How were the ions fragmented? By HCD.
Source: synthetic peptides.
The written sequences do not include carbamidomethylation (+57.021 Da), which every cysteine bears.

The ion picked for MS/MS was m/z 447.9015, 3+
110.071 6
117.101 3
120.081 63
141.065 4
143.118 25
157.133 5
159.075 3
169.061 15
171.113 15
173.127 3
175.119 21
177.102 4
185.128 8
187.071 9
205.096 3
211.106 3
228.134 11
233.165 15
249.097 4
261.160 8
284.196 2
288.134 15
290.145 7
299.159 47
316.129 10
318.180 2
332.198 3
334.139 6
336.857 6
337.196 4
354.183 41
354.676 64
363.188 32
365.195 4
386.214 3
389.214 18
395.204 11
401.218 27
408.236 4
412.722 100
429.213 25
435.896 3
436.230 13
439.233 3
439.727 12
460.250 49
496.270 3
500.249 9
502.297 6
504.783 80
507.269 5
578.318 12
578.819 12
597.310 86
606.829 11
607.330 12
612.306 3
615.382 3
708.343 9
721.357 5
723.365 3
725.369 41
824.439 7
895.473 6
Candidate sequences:
1) EGFLAVQHAVDR [secure, 99%]
Molecular formula: C59H92N18O18 | Calculated mass: 1340.6837 Da | Bond coverage: 11 of 11 | Neutral mass: 1340.683 Da
Peak identities:
110.071 6 imm. H
117.101 3 ?
120.081 63 imm. F
141.065 4 ?
143.118 25 AV-CO internal
157.133 5 LA-CO internal
159.075 3 a2+
169.061 15 b2-H2O+
171.113 15 AV internal
173.127 3 ?
175.119 21 y1+
177.102 4 GF-CO internal
185.128 8 LA internal
187.071 9 b2+
205.096 3 GF internal
211.106 3 ?
228.134 11 VQ internal
233.165 15 FL-CO internal
249.097 4 ?
261.160 8 FL internal
284.196 2 LAV internal
288.134 15 ?
290.145 7 y2+
299.159 47 y5++
316.129 10 b3-H2O+
318.180 2 GFL internal
332.198 3 FLA internal
334.139 6 b3+
336.857 6 y9+++
337.196 4 ?
354.183 41 y6-H2O++
354.676 64 y6-NH3++
363.188 32 y6++
365.195 4 VQH internal
386.214 3 ?
389.214 18 y3+
395.204 11 ?
401.218 27 ?
408.236 4 ?
412.722 100 y7++
429.213 25 b4-H2O+
435.896 3 ?
436.230 13 AVQH internal
439.233 3 y8-H2O++
439.727 12 y8-NH3++
460.250 49 y4+
496.270 3 y9-NH3++
500.249 9 b5-H2O+
502.297 6 ?
504.783 80 y9++
507.269 5 ?
578.318 12 y10++
578.819 12 y10++ isotope
597.310 86 y5+
606.829 11 y11++
607.330 12 y11++ isotope
612.306 3 ?
615.382 3 ?
708.343 9 y6-NH3+
721.357 5 ?
723.365 3 ?
725.369 41 y6+
824.439 7 y7+
895.473 6 y8+